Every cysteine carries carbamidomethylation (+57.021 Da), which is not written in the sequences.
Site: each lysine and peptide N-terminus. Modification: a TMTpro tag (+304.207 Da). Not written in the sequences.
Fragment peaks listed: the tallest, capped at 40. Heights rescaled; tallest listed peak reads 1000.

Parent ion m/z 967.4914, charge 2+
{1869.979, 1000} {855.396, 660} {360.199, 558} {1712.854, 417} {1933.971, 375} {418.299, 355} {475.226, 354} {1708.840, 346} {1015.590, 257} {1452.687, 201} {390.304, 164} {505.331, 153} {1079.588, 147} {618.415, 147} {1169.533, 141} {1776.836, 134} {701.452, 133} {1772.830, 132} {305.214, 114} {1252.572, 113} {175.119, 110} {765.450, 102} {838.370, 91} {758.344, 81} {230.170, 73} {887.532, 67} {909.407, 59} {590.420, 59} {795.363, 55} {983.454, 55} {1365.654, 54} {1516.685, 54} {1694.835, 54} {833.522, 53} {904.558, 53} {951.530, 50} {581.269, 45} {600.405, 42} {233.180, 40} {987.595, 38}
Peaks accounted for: y1 +R = 175.12, y4 +GGA = 360.20, y5 +D = 475.23, y8 +PAD = 758.34, y9 +P = 855.40, y10 +Q = 983.45, y11 +W = 1169.53, y14 +SLM[+15.9949] = 1516.69, b1 +I = 418.30, b2 +S = 505.33, b3 +L = 618.42, b4 +M[+15.9949] = 765.45, b5 +W = 951.53, b6 +Q = 1079.59, y9-NH3 = 838.37, y12-CH4SO = 1252.57, y13-CH4SO = 1365.65, y14-CH4SO = 1452.69, b3-H2O = 600.41, b4-CH4SO = 701.45, b5-CH4SO = 887.53, b6-CH4SO = 1015.59, a1 = 390.30, a3 = 590.42, p = 1933.97, intact tag = 305.21
Top hit: ISLM[+15.9949]WQPPADDGGAR
Conf.: almost certain
Modified residues: oxidation on M4
Error: -0.3 ppm
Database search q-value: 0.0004
Protein's organism: Python bivittatus
Stretches of unproven order: P8-D10, G12-A14

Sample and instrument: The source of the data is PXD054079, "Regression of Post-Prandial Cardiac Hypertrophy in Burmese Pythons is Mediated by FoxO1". The biological source of the sample is Python bivittatus. The sample: material: heart ventricle tissue; mixed: pooled feeding timepoints (TMT multiplex). The proteins had been digested by trypsin. Data were collected on Q Exactive HF-X. Note that fragments of known charge are reported as if singly charged.